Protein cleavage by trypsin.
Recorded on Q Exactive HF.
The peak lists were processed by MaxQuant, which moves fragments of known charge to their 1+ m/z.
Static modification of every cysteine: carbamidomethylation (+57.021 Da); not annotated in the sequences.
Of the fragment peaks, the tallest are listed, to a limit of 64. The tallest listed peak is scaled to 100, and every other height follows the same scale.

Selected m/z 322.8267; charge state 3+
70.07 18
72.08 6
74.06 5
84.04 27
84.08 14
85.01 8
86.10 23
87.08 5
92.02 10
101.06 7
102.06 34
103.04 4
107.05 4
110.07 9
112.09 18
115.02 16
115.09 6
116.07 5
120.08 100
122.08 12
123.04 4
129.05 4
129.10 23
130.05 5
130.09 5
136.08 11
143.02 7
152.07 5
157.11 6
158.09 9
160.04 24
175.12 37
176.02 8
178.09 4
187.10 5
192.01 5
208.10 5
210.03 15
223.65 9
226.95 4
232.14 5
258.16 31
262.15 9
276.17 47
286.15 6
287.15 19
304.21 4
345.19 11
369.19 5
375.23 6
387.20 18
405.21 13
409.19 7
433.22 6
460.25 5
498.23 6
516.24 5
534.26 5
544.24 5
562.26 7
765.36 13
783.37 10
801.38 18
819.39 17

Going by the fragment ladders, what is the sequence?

Precursor m/z 322.8267 at 3+ works out to 965.458 Da neutral mass.

The y series is read from the C-terminus and starts from water plus a proton (19.018):
y1 175.12: +156.10 = R
y2 276.17: +101.05 = T
y3 405.21: +129.04 = E
y4 534.26: +129.05 = E
y6 819.39: +285.13 = a gap that could be E + R, or V + W
MH+ exceeds the last y ion by 147.08, corresponding to F

b-ion ladder, read starting at the N-terminus, from a single proton (1.007):
b? 433.22: +432.21 = an unresolved gap
b? 562.26: +129.04 = E
Difference between MH+ less water and the last b ion: 386.19 = an unresolved gap

These singly charged ions give only part of the sequence: F[gap 285.13]EETR.

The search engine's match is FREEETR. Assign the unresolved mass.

RE accounts for the 285.13 gap (calc. 285.144).
Whole peptide: calculated 965.457 Da, measured 965.458.

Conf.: very strong, 99%
Peak annotations: [(74.06, "immonium T"), (84.04, "immonium E-H2O"), (102.06, "immonium E"), (112.09, "immonium R-NH3"), (120.08, "immonium F"), (157.11, "y(1)-H2O"), (158.09, "y(1)-NH3"), (175.12, "y(1)"), (258.16, "y(2)-H2O"), (276.17, "y(2)"), (286.15, "RE internal"), (287.15, "b(2)-NH3"), (387.20, "y(3)-H2O"), (405.21, "y(3)"), (433.22, "b(3)"), (516.24, "y(4)-H2O"), (534.26, "y(4)"), (544.24, "REEE internal"), (562.26, "b(4)"), (801.38, "y(6)-H2O"), (819.39, "y(6)")]